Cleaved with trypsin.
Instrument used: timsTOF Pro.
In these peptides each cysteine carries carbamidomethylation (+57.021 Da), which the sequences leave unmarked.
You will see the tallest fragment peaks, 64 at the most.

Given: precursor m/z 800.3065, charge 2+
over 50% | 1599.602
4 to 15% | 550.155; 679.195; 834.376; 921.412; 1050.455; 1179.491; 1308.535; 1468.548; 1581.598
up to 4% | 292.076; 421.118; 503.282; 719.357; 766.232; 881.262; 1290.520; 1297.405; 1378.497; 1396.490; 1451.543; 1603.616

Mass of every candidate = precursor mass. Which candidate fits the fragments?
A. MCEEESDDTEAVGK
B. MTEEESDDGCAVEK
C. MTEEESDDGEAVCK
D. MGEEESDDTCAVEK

The peptide is MCEEESDDTEAVGK (A). Number of matched b and y ions: 16 for A, 1 for B, 1 for C and 1 for D.

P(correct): 0.99
Peak assignments: 292.076 -> b2; 421.118 -> b3; 503.282 -> y5; 550.155 -> b4; 679.195 -> b5; 719.357 -> y7; 766.232 -> b6; 834.376 -> y8; 881.262 -> b7; 921.412 -> y9; 1050.455 -> y10; 1179.491 -> y11; 1290.520 -> y12-H2O; 1297.405 -> b11; 1308.535 -> y12; 1378.497 -> b12-H2O; 1396.490 -> b12; 1451.543 -> y13-NH3; 1468.548 -> y13; 1599.602 -> prec